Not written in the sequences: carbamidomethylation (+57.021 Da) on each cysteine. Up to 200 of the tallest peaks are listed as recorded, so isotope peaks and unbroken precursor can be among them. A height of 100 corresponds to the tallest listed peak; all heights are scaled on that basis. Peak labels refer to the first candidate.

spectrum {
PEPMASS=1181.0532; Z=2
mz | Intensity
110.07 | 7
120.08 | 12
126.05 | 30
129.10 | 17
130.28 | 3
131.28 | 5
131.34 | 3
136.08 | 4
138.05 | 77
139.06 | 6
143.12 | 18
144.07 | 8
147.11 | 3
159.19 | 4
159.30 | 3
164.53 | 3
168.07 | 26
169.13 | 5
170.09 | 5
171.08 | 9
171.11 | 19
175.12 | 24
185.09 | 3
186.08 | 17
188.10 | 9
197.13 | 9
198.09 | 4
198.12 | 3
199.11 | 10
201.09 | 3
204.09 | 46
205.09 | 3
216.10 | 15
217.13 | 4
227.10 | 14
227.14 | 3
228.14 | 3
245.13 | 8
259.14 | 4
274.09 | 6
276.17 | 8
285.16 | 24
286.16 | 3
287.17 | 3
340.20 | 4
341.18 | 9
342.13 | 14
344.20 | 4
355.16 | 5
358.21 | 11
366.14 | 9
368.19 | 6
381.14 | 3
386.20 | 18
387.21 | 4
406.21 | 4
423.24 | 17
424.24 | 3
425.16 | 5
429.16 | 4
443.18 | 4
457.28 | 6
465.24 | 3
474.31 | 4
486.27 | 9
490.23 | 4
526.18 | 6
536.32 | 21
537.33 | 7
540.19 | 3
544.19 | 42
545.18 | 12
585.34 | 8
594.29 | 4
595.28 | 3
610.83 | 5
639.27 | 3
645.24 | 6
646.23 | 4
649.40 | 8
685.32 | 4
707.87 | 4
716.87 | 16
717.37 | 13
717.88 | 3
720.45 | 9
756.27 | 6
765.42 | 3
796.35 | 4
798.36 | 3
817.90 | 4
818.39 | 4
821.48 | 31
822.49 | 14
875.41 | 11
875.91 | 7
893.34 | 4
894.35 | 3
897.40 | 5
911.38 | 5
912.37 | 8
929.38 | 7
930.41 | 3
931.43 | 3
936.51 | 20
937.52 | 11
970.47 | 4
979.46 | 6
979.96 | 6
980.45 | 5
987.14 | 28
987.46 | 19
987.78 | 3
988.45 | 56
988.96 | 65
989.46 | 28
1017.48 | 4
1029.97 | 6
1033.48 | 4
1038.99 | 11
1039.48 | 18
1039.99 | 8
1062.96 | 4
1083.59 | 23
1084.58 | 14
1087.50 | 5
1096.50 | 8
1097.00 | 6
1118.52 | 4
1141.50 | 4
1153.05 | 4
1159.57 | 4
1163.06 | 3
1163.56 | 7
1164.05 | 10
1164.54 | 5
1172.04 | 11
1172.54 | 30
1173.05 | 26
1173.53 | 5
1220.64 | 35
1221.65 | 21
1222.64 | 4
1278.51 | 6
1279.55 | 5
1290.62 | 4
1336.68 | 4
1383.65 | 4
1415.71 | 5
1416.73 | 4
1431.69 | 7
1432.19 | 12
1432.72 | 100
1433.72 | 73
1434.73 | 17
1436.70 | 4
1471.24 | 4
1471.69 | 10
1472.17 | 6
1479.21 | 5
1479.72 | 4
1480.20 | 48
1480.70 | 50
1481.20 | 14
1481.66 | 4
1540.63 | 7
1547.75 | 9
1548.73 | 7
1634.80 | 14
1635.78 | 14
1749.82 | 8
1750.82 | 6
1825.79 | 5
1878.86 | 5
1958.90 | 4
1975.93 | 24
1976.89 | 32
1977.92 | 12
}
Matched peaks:
mz,ion
175.12,y(1)
276.17,y(2)
423.24,y(3)
536.32,y(4)
649.40,y(5)
720.45,y(6)
821.48,y(7)
936.51,y(8)
1083.59,y(9)
1220.64,y(10)
610.83,y(10)++
1432.72,y(12)
716.87,y(12)++
1547.75,y(13)
1634.80,y(14)
817.90,y(14)++
1749.82,y(15)
875.41,y(15)++
1878.86,y(16)
1975.93,y(17)
988.45,y(17)++
1038.99,y(18)++
171.11,b(2)
285.16,b(3)
386.20,b(4)
929.38,b(9)
1278.51,b(12)
1540.63,b(14)
1825.79,b(17)
259.14,y(2)-NH3
406.21,y(3)-NH3
1415.71,y(12)-NH3
707.87,y(12)-H2O++
931.43,y(16)-NH3++
1958.90,y(17)-NH3
979.46,y(17)-H2O++
1029.97,y(18)-H2O++
1087.50,y(19)-NH3++
368.19,b(4)-H2O
465.24,b(5)-H2O
594.29,b(6)-H2O
595.28,b(6)-NH3
796.35,b(8)-H2O
911.38,b(9)-H2O
912.37,b(9)-NH3
143.12,a(2)
358.21,a(4)
1172.04,prec-H2O++
1172.54,prec-NH3++
188.10,NT-CO internal
198.09,NT-H2O internal
199.11,TP internal
216.10,NT internal
227.10,PE internal
228.14,LN internal
342.13,PED internal
429.16,PEDS internal
443.18,TPED internal
544.19,PEDSD internal
110.07,Imm-H
120.08,Imm-F
286.16,b(3) iso1
387.21,b(4) iso1
424.24,y(3) iso1
537.33,y(4) iso1
717.37,y(12)++ iso1
818.39,y(14)++ iso1
822.49,y(7) iso1
875.91,y(15)++ iso1
979.96,y(17)-H2O++ iso1
980.45,y(17)-H2O++ iso2
988.96,y(17)++ iso1
989.46,y(17)++ iso2
1039.48,y(18)++ iso1
1039.99,y(18)++ iso2
1173.05,prec-NH3++ iso1
1221.65,y(10) iso1
1433.72,y(12) iso1
1434.73,y(12) iso2
1750.82,y(15) iso1
Potential peptides:
1. GLNTPEDSDPDHFDTAILFTR, near certain
Calculated mass: 2360.0921 Da | Precursor error: -0.1 ppm | Intensity explained: 57% | Cleavages seen: 18 of 20 | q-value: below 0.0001 | Protein: A disintegrin and metalloproteinase with thrombospondin motifs 4 (ADAMTS4, O75173) | Position in protein: 298-318 | Protein's organism: Homo sapiens | Precursor neutral mass: 2360.092 Da | Stretches of unproven order: G1-L2, P10-D11

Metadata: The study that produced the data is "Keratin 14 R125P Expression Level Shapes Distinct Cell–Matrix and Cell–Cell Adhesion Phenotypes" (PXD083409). The sample derives from Homo sapiens. Sample conditions: material: integrin adhesion complexes from keratinocytes; time: 72 h culture; extract: DTBP-crosslinked integrin adhesion complex isolation, in-gel trypsin digestion. The proteins were cleaved with trypsin. Instrument: Q Exactive HF.